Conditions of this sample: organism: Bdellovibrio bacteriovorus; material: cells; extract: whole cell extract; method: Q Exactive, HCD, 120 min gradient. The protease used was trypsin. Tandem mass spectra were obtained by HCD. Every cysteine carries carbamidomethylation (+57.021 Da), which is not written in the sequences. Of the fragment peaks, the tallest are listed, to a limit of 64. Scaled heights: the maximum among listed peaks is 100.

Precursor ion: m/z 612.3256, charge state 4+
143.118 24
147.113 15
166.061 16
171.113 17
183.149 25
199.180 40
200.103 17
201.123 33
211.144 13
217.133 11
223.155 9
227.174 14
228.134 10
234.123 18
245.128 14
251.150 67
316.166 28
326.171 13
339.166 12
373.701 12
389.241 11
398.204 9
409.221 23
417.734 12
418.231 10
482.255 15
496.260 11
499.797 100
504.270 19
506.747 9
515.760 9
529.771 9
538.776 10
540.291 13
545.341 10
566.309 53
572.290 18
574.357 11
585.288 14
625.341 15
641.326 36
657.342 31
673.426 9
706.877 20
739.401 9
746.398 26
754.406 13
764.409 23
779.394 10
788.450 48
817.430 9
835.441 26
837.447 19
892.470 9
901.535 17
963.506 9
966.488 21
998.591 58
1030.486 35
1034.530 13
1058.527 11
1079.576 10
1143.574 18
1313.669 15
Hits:
  LHPFAPTAQAVGLIEM(+15.99)IHDLEK (prob. 99%)
PTMs: oxidation on M16 | Molecular formula: C111H176N28O32S | Theoretical neutral mass: 2445.2726 Da | Cleavages seen: 15 of 21 | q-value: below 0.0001 | Protein: Glycine dehydrogenase (decarboxylating) (gcvP, Q6MPZ6) | Protein positions: 530-551 | Observed mass: 2445.273 Da
Interpreted peaks:
m/z 251.15: b2+
m/z 566.31: b5+
m/z 641.33: y5+
m/z 1030.49: y8+
m/z 657.34: y11++
m/z 316.17: internal PFA
m/z 746.40: b7-H2O+
m/z 835.44: b8+
m/z 143.12: internal AV-CO
m/z 409.22: b8-H2O++
m/z 764.41: b7+
m/z 966.49: y8-CH4SO+
m/z 706.88: y12++
m/z 837.45: y7-CH4SO+
m/z 504.27: y4+
m/z 1143.57: y9+
m/z 572.29: y9++
m/z 171.11: internal AV
m/z 200.10: internal AQ
m/z 147.11: y1+
m/z 1313.67: y11+
m/z 625.34: y11-CH4SO++
m/z 482.26: b9++
m/z 245.13: internal PF
m/z 754.41: y6+
m/z 1034.53: b10+
m/z 540.29: y9-CH4SO++
m/z 373.70: b7-H2O++
m/z 217.13: internal PF-CO
m/z 389.24: y3+
m/z 1079.58: y9-CH4SO+
m/z 228.13: internal AVG
m/z 418.23: b8++
m/z 963.51: b9+
m/z 892.47: y16++
m/z 506.75: y8-H2O++
m/z 817.43: b8-H2O+
m/z 223.16: a2+
m/z 398.20: internal PTAQ
Likely also present: IIPLDVSQVLK, charge 2, m/z 612.88; its peaks: b2+ 227.17, y5+ 574.36, y6+ 673.43, y7+ 788.45, y8+ 901.54, y9+ 998.59